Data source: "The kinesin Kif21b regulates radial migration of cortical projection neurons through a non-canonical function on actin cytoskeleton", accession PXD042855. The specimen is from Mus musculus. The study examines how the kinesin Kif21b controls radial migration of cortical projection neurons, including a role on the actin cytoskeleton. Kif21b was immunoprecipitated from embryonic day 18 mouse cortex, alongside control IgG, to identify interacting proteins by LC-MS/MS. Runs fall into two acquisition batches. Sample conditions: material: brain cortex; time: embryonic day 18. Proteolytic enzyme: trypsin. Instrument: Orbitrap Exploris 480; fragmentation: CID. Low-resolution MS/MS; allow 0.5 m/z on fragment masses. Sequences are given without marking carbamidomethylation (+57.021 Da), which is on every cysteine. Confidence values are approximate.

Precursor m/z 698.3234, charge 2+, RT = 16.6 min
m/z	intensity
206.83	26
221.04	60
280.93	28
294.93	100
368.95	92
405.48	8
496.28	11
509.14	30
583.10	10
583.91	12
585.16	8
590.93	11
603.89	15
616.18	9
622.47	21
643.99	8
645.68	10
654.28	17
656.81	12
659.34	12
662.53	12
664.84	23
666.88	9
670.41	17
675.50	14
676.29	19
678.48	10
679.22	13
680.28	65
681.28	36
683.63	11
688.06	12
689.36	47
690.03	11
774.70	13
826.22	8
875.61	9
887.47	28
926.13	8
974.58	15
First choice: TLTSSGQVISGDAC (confidence 75%)
Fragment assignments:
509.14  y5
622.47  y6
675.50  b7
689.36  precursor-H2O 2+
887.47  b9
974.58  b10